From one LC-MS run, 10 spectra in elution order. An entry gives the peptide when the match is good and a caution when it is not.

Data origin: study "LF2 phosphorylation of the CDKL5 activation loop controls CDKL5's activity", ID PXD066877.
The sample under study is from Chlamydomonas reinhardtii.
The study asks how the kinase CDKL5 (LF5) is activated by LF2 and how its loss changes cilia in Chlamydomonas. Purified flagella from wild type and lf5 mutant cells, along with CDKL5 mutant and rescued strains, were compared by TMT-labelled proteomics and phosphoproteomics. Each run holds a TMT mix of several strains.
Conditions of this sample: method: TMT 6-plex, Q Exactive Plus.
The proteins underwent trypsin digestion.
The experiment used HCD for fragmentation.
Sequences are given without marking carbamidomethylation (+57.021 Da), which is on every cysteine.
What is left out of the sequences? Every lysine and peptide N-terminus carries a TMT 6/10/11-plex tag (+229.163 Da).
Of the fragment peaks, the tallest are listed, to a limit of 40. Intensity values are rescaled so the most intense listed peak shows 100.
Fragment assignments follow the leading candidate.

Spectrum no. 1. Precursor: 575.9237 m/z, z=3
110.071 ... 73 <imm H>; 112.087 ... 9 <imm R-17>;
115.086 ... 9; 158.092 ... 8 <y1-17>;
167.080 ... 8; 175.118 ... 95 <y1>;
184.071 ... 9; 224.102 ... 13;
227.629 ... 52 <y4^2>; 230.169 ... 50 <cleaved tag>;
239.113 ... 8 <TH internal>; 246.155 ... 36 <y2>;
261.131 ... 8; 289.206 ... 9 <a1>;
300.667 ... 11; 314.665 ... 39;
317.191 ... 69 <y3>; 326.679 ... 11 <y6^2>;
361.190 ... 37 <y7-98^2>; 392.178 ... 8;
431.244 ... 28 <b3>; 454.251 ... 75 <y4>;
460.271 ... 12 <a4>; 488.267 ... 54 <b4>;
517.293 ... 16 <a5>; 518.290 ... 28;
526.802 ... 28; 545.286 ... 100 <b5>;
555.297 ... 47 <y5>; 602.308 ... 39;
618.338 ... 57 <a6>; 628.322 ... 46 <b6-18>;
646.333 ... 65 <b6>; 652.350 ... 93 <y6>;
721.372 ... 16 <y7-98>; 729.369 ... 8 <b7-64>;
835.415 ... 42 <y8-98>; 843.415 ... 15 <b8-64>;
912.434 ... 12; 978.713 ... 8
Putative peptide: SGGGGTM[+15.9949]NS[+79.9663]PTHAAR (confidence 99%)
Mass error: -0.7 ppm
Intensity explained: 84%
Neutral mass: 1724.749 Da

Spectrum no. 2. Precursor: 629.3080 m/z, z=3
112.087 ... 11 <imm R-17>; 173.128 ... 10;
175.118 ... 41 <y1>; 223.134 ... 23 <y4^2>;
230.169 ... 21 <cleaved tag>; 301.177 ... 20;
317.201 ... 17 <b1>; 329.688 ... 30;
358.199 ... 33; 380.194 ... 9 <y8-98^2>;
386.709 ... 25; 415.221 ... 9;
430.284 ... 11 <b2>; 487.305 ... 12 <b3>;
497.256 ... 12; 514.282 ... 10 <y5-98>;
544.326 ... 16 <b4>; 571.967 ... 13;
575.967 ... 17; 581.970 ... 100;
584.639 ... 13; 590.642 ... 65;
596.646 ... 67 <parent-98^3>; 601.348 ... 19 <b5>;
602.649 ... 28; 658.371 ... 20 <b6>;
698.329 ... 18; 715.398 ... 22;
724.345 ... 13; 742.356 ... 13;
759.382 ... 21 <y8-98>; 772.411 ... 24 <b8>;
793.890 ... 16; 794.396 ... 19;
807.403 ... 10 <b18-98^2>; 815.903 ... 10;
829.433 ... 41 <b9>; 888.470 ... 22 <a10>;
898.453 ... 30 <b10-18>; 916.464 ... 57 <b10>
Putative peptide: SLGGGGGGGSLGSTS[+79.9663]GGRR (confidence 75%); or SLGGGGGGGSLGS[+79.9663]TSGGRR (confidence 15%); or SLGGGGGGGSLGST[+79.9663]SGGRR (confidence 10%)
The doubt is over which residue is modified.
Neutral mass: 1884.902 Da

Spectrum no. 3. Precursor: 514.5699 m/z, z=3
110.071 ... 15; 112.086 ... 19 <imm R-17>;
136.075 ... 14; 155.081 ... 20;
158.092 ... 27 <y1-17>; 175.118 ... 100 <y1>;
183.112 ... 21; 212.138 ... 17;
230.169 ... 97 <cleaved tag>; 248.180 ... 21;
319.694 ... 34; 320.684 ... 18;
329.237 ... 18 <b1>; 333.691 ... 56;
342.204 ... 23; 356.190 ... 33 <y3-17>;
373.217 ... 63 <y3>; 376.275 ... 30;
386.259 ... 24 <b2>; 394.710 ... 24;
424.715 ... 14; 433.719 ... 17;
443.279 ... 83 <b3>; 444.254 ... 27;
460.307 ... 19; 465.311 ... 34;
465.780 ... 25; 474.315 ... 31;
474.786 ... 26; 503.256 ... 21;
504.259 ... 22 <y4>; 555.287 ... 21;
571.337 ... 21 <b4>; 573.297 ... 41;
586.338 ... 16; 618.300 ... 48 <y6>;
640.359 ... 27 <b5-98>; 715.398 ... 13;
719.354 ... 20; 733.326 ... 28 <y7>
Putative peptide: VGGQS[+79.9663]ADGGMPTR (confidence 99%)
Mass error: -1.9 ppm
Intensity explained: 50%
Neutral mass: 1540.688 Da

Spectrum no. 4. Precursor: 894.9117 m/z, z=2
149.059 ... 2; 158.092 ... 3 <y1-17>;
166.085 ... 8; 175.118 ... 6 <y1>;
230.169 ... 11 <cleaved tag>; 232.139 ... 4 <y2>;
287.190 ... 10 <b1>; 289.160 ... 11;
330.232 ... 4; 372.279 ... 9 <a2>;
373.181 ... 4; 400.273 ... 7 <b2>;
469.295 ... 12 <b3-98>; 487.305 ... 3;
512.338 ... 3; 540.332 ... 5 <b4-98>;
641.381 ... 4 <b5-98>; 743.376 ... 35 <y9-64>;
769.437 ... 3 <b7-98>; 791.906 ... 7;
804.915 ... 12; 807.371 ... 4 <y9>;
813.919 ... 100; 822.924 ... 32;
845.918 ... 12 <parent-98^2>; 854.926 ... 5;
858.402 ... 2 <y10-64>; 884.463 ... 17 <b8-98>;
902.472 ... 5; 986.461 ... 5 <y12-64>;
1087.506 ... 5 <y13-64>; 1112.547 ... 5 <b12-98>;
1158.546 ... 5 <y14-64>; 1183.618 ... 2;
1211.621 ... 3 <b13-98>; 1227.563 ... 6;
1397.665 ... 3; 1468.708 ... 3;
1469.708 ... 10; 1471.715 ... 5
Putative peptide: GLS[+79.9663]ATGADGGGGVTM[+15.9949]GR (confidence 70%); or GLSAT[+79.9663]GADGGGGVTM[+15.9949]GR (confidence 30%)
The doubt is over which residue is modified.
Neutral mass: 1787.809 Da

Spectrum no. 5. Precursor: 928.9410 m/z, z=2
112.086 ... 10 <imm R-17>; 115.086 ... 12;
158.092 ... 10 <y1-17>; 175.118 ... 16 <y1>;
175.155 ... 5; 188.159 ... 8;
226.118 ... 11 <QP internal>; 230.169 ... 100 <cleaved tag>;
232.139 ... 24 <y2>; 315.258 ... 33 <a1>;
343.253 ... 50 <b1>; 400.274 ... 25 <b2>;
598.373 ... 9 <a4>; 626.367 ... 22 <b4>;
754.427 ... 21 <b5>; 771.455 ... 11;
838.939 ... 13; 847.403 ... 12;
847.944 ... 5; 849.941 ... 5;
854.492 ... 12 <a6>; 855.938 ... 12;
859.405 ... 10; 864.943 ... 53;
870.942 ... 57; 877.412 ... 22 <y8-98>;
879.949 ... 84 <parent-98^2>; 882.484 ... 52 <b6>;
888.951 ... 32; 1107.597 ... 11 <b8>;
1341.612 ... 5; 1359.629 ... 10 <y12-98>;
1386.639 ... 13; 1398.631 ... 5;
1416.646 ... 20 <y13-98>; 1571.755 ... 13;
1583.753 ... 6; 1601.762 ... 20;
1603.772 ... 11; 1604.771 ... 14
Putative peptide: LGPEQQPQYTSS[+79.9663]GR (confidence 50%); or LGPEQQPQYTS[+79.9663]SGR (confidence 25%); or LGPEQQPQYT[+79.9663]SSGR (confidence 20%)
The doubt is over which residue is modified.
Neutral mass: 1855.867 Da

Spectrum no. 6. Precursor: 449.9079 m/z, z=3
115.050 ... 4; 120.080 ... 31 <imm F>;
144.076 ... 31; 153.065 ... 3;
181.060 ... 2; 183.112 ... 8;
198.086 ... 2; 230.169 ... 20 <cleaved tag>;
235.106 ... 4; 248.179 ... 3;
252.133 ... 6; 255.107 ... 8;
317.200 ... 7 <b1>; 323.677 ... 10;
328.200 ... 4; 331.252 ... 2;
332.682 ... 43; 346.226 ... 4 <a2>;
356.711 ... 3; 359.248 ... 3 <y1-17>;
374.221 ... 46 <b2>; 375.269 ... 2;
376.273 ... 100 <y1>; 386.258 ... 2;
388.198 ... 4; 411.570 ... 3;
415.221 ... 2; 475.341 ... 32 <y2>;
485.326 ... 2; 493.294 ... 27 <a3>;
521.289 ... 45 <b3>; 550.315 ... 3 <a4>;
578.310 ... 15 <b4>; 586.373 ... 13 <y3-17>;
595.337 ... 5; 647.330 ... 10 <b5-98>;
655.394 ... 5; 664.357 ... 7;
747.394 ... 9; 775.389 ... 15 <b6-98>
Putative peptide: SGFGS[+79.9663]QVK (confidence 99%)
Mass error: +1.3 ppm
Intensity explained: 68%
Neutral mass: 1346.702 Da

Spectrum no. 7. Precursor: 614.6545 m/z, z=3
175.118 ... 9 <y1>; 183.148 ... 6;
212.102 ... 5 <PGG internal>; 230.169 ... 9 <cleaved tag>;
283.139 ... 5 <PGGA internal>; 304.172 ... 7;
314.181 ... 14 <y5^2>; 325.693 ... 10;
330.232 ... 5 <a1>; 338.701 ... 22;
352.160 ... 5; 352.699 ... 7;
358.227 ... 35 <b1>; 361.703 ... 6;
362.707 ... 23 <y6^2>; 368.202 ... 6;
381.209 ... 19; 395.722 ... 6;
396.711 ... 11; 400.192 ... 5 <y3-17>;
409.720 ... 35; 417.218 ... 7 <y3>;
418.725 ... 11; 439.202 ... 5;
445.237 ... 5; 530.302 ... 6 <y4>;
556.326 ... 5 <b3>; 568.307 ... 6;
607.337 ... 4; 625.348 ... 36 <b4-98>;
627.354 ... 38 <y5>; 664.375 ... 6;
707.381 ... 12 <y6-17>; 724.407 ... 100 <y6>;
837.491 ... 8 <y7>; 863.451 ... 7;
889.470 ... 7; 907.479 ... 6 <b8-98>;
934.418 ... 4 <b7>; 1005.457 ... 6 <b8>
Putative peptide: QPTS[+79.9663]PGGALPPINQR (confidence 98%)
Mass error: +0.9 ppm
Intensity explained: 64%
Neutral mass: 1840.942 Da

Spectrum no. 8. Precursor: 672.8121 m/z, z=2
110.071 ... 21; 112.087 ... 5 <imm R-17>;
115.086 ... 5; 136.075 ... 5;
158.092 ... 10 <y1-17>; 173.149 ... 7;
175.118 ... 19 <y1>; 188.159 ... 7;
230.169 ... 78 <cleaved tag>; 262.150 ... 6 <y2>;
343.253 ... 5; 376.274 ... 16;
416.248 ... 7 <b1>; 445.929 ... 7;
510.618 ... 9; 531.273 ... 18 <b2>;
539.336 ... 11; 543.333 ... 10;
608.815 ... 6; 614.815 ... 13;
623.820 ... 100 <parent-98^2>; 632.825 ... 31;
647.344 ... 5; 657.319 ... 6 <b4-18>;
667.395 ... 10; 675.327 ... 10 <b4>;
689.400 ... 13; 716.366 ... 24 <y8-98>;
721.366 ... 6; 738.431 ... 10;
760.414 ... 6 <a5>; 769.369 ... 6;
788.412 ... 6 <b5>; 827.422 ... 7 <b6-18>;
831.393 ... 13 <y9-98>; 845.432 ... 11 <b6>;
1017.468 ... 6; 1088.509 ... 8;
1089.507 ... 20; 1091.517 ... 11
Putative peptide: WDSGLGAS[+79.9663]SR (confidence 80%); or WDSGLGASS[+79.9663]R (confidence 10%); or WDS[+79.9663]GLGASSR (confidence 5%)
The doubt is over which residue is modified.
Neutral mass: 1343.610 Da

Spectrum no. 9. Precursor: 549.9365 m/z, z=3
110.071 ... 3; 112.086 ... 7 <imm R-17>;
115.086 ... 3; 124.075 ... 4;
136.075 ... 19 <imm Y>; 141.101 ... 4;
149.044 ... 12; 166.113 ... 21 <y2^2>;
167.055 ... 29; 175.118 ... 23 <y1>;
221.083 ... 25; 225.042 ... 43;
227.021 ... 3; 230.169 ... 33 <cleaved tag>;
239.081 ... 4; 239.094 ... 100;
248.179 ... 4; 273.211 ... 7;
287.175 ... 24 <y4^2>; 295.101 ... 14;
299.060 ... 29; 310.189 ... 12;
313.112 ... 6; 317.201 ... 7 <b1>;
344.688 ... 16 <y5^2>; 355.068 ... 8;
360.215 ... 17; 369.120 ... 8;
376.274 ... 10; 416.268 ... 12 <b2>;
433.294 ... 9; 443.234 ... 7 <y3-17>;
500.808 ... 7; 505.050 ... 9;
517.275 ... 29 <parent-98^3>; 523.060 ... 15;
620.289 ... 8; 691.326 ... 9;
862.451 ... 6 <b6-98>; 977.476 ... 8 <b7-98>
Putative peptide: SVYS[+79.9663]VDDLERR (confidence 98%)
Mass error: +0.5 ppm
Intensity explained: 35%
Neutral mass: 1646.788 Da

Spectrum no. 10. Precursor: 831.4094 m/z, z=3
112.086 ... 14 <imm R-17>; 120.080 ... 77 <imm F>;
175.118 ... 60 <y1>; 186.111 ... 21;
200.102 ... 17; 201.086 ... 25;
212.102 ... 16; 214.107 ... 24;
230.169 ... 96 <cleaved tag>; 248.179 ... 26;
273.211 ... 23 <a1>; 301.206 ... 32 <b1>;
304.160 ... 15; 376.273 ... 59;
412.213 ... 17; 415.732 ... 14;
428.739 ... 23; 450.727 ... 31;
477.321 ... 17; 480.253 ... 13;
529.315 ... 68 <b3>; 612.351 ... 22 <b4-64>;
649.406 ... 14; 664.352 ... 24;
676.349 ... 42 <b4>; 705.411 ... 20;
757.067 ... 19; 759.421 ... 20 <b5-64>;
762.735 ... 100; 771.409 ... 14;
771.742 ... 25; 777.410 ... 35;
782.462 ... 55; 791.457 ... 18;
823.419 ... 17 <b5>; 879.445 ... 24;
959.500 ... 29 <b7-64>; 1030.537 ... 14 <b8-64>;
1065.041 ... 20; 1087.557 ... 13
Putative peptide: ALDM[+15.9949]FAEATGLEASQLRTS[+79.9663]R (confidence 40%); or ALDM[+15.9949]FAEATGLEAS[+79.9663]QLRTSR (confidence 20%); or ALDM[+15.9949]FAEAT[+79.9663]GLEASQLRTSR (confidence 15%); or ALDM[+15.9949]FAEATGLEASQLRT[+79.9663]SR (confidence 10%)
The doubt is over which residue is modified.
Neutral mass: 2491.206 Da